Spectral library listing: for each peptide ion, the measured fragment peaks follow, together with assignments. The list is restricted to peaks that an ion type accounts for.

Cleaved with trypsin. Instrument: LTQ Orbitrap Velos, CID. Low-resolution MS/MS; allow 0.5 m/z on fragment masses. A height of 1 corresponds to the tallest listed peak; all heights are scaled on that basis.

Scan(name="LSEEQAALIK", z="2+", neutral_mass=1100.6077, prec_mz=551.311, mz_array=[201.16,260.21,312.20,373.31,444.36,459.23,515.39,542.42,587.32,643.48,658.39,711.47,729.39,772.53,773.58,842.49,901.54,902.56,937.48,955.63,956.55,988.65,989.61], intensity_array=[0.11,0.10,0.10,0.24,0.20,0.12,0.25,1.00,0.09,0.31,0.09,0.07,0.16,0.52,0.12,0.25,0.71,0.19,0.08,0.31,0.12,0.29,0.10], ann=["b2","y2","b3-H2O","y3","y4","b4","y5","precursor-H2O^2","b5","y6","b6","b7-H2O","b7","y7","y7 13C","b8","y8","y8 13C","b9-H2O","b9","b9 13C","y9","y9 13C"])
Match probability: 99%

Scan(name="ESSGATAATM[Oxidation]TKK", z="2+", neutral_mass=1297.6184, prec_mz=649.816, mz_array=[498.43,515.38,542.09,585.61,624.11,641.02,695.46,766.52,867.65,868.53,938.76,995.68], intensity_array=[0.05,0.03,0.11,0.07,0.11,1.00,0.10,0.05,0.09,0.04,0.03,0.03], ann=["y10^2","b6-H2O","y11^2","y12^2","y5","precursor-H2O^2","y6","y7","y8","y8 13C","y9","y10"])
Match probability: 99%

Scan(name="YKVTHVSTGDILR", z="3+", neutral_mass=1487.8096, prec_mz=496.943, mz_array=[292.16,315.25,328.71,364.82,401.31,408.39,439.24,442.78,478.51,487.54,549.97,573.38,590.48,599.51,601.40,629.26,630.25,663.63,674.42,675.41,761.47,762.45,860.52], intensity_array=[0.10,0.08,0.07,0.28,0.07,0.13,0.10,0.07,0.15,0.84,0.15,0.19,0.13,1.00,0.14,0.30,0.08,0.21,0.21,0.06,0.48,0.16,0.06], ann=["b2","b5^2","y6-H2O^2","b6^2","y3","b7^2","b12^3","y12^3","b9-H2O^2","b9^2","y10^2","y5","y11-H2O^2","y11^2","b11^2 or a5","b5","b5 13C","y12^2","y6","y6 13C","y7","y7 13C","y8"])
Match probability: 99%